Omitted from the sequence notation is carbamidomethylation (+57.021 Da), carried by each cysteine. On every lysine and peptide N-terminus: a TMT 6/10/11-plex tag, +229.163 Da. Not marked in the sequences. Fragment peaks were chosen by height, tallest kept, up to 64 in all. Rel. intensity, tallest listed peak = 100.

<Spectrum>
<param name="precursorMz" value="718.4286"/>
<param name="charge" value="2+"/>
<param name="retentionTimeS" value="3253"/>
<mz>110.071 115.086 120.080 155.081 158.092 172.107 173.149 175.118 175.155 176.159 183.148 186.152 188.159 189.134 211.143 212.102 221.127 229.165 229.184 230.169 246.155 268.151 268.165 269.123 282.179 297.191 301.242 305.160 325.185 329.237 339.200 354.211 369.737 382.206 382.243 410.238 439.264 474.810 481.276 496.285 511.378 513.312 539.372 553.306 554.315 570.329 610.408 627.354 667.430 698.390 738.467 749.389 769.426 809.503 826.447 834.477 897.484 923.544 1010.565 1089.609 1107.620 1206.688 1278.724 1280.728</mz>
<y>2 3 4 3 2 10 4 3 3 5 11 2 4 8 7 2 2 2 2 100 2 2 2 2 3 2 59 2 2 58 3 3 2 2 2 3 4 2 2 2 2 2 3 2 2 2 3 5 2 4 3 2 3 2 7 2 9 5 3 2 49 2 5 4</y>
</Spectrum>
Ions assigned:
189.134  y1 +R(+14.02)
246.155  y2 +G
513.312  y5 +PGI
570.329  y6 +G
627.354  y7 +G
698.390  y8 +A
769.426  y9 +A
826.447  y10 +G
897.484  y11 +A
1010.565  y12 +L
1107.620  y13 +P
554.315  y13 2+
329.237  b1 +V
539.372  b3 +PL
610.408  b4 +A
667.430  b5 +G
738.467  b6 +A
809.503  b7 +A
923.544  b9 +GG
172.107  y1-NH3
496.285  y5-NH3
553.306  y6-NH3
301.242  a1
511.378  a3
155.081  internal-GP
183.148  internal-PL-CO
211.143  internal-PL
212.102  internal-GGP
268.165  internal-PGI
269.123  internal-GGPG
282.179  internal-PLA
325.185  internal-GPGI
339.200  internal-PLAG
410.238  internal-PLAGA
481.276  internal-PLAGAA
230.169  intact tag
Best hit: VPLAGAAGGPGIGR(+14.02)
Confidence in the match: 0.90
Modified residues: methylation on R14 | Chemical formula: C61[13C]4H111N18[15N]O17 | Explained intensity: 83% | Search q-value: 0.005 | Organism: Mus musculus | Neutral mass: 1434.843 Da | Order not fixed by the main ion series: P10-I12

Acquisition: The origin of the sample is Mus musculus. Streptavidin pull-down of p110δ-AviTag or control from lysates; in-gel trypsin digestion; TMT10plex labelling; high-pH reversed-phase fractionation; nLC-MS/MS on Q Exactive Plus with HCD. Sample details: material: CD4+ T cell blasts; extract: streptavidin affinity purification; mixed: p110δ-AviTag vs control pull-down, unstimulated vs TCR-stimulated. Proteins were subjected to digestion with trypsin. The instrument was Q Exactive Plus, and the fragmentation method was HCD.